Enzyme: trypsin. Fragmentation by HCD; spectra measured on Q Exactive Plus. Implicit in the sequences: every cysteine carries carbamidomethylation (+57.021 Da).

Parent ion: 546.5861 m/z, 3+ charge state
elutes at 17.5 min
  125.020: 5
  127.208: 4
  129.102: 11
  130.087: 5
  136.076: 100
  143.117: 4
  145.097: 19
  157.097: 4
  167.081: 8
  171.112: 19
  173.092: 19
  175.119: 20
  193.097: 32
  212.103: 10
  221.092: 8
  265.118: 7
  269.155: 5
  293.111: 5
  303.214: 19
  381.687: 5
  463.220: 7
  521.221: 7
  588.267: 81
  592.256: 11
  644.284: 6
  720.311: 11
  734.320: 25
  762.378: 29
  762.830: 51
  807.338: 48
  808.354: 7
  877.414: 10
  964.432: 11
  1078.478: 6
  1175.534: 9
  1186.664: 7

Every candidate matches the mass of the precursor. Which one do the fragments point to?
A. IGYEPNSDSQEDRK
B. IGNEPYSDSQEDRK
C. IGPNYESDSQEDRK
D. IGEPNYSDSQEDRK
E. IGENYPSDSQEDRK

The answer is A. Matched ions (b and y): 12 for A, 8 for B, 8 for C, 8 for D and 8 for E.

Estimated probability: 0.99
Interpreted peaks:
y2 303.214
y6 762.378
y6(2+) 381.687
y7 877.414
y8 964.432
y9 1078.478
y10 1175.534
y10(2+) 588.267
y12(2+) 734.320
y13(2+) 762.830
b2 171.112
b4 463.220
y1-H2O 129.102
y1-NH3 130.087
y11-NH3(2+) 644.284
a2 143.117
GY-CO internal 193.097
PN internal 212.103
GY internal 221.092
YE-CO internal 265.118
YE internal 293.111
imm Y 136.076